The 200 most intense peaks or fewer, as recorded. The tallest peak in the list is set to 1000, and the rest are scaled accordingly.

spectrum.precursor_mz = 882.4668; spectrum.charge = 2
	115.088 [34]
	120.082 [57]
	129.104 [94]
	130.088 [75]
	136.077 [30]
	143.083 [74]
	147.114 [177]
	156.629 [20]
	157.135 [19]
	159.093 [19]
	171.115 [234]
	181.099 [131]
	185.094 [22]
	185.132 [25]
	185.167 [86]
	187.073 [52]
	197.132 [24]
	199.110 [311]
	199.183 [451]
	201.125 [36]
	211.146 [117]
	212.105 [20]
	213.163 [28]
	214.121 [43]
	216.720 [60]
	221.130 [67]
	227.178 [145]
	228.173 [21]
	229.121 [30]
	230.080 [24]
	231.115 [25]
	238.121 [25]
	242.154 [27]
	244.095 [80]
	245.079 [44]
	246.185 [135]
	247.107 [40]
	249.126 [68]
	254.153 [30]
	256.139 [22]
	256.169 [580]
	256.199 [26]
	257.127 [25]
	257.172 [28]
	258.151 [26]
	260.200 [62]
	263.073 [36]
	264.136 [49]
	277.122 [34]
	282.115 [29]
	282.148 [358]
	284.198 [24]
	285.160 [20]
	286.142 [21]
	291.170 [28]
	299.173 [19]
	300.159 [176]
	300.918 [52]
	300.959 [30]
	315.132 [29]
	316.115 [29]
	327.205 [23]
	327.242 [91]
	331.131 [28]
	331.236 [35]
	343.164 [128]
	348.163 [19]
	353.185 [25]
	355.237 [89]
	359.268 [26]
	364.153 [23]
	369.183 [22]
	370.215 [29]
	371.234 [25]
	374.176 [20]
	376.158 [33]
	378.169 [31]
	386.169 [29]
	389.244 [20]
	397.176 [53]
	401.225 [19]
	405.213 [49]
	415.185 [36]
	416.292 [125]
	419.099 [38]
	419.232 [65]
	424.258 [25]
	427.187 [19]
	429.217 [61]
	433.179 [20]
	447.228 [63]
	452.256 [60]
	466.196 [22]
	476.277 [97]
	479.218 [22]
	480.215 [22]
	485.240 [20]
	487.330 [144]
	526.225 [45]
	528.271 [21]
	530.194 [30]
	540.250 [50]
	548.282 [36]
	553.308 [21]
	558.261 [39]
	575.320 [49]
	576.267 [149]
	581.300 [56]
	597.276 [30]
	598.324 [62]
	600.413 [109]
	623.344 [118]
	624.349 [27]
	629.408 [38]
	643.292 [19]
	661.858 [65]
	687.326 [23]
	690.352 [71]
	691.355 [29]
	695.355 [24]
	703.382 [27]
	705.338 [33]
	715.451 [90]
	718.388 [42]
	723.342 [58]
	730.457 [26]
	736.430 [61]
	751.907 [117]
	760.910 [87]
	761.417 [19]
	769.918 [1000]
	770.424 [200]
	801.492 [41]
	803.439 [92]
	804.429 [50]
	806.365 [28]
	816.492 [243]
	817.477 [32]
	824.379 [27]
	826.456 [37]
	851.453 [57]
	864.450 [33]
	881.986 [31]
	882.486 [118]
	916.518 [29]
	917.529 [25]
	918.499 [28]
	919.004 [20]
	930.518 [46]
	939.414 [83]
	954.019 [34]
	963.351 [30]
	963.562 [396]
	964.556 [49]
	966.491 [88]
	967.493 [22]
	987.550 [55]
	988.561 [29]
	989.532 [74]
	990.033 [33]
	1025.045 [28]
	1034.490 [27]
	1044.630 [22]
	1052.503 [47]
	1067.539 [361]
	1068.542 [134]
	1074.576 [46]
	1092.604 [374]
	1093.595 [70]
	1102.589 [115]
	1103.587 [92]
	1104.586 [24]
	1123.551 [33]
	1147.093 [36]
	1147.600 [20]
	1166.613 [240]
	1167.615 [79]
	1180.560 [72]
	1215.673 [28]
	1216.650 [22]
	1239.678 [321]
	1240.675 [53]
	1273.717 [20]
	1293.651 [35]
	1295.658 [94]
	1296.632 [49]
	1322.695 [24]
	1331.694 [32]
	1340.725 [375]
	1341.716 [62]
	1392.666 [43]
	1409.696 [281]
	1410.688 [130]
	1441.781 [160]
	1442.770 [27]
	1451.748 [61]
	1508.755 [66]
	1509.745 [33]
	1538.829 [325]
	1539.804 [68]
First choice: AALVNEVTDDIFSEIK
Probability correct: 0.99
Could also be: none
Modifications: none
Elemental formula: C78H126N18O28
Bonds covered: 14 of 15
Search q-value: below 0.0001
Precursor neutral mass: 1762.919 Da
Stretches of unproven order: none
Assignments:
ion	m/z
a(2)	115.09
immonium F	120.08
y(1)-H2O	129.10
y(1)-NH3	130.09
b(2)	143.08
y(1)	147.11
a(3)	228.17
b(3)	256.17
b(3) 13C	257.17
y(2)	260.20
internal ALV	284.20
internal LVN	327.21
a(4)	327.24
internal VNE	343.16
b(4)	355.24
internal FSE	364.15
y(3)-H2O	371.23
y(3)	389.24
b(5)-NH3	452.26
y(4)	476.28
b(6)-NH3	581.30
b(6)	598.32
y(5)	623.34
y(5) 13C	624.35
y(6)	736.43
y(7)	851.45
y(8)	966.49
y(8) 13C	967.49
y(9)	1067.54
y(9) 13C	1068.54
y(10)	1166.61
y(10) 13C	1167.62
y(11)	1295.66
y(12)-NH3	1392.67
y(12)	1409.70
y(12) 13C	1410.69
y(13)	1508.76
Looks chimeric with: IIPTTFEFTDIAGIVK, 2+, precursor 883.00. Ions: b(2) 227.18, y(2) 246.19, y(3) 359.27, y(4) 416.29, y(5) 487.33, y(6) 600.41, y(8) 816.49, y(9) 963.56, y(10) 1092.60, y(11) 1239.68, y(12) 1340.73, y(13) 1441.78, y(14) 1538.83

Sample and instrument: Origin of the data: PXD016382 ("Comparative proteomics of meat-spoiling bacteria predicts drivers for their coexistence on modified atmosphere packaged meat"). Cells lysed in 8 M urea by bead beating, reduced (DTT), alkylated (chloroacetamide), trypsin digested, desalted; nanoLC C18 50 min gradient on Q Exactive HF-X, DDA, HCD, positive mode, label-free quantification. The protease used was trypsin. Recorded with HCD fragmentation (instrument: Q Exactive HF-X).